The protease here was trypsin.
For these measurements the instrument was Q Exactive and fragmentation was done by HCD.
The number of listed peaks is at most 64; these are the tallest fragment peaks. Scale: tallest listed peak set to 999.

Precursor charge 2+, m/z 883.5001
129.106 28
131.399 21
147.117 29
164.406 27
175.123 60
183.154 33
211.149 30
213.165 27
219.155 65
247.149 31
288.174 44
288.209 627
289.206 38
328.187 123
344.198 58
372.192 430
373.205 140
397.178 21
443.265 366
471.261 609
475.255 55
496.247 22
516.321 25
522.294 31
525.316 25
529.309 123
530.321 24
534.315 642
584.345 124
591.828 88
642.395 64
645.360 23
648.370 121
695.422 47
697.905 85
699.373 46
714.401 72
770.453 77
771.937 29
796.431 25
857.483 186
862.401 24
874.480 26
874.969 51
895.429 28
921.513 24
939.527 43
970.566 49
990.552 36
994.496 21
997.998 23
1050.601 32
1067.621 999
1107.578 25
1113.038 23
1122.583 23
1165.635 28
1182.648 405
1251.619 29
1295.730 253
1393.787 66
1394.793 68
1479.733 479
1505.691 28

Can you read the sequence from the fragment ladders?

The precursor has m/z 883.5001 and charge 2+, which gives a neutral mass of 1764.986 Da.

For the y series, read from the C-terminus and start from water plus a proton (19.018):
y(n) 373.205: +354.187 = an unread stretch
y(n) 529.309: +156.104 = R
y(n) 642.395: +113.086 = L/I
y(n) 770.453: +128.058 = Q
y(n) 857.483: +87.030 = S
y(n) 970.566: +113.083 = L/I
y(n) 1067.621: +97.055 = P
y(n) 1182.648: +115.027 = D
y(n) 1295.730: +113.082 = L/I
y(n) 1394.793: +99.063 = V
MH+ minus the last y ion: 371.20 = an unread stretch

With a proton (1.007) as the starting point, the b ladder from the N-terminus reads:
b(n) 372.192: +371.185 = an unread stretch
b(n) 471.261: +99.069 = V
b(n) 584.345: +113.084 = L/I
b(n) 699.373: +115.028 = D
b(n) 796.431: +97.058 = P
b(n) 1393.787: +597.356 = an unread stretch
Remainder from the last b ion to MH+ minus water: 354.20 = an unread stretch

From these steps alone: <371.185>VLDPLSQLR<354.187>. Each L may be isoleucine.

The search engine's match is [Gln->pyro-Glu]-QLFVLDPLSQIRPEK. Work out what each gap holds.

371.185: [Gln->pyro-Glu]-QLF, 371.185 by calculation
354.187: PEK, 354.190 by calculation
Calculated mass 1764.977 Da; observed 1764.986 Da.

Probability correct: 0.99
Interpreted peaks: {"328.187": "int VLD", "344.198": "a3", "372.192": "b3", "373.205": "y3", "443.265": "a4", "471.261": "b4", "475.255": "int FVLD", "529.309": "y4", "534.315": "y9(2+)", "584.345": "b5", "591.828": "y10(2+)", "642.395": "y5", "648.370": "y11(2+)", "695.422": "int PLSQIR", "697.905": "y12(2+)", "699.373": "b6", "770.453": "y6", "796.431": "b7", "857.483": "y7", "970.566": "y8", "1050.601": "y9-NH3", "1067.621": "y9", "1107.578": "b10-NH3", "1182.648": "y10", "1295.730": "y11", "1393.787": "b12", "1394.793": "y12"}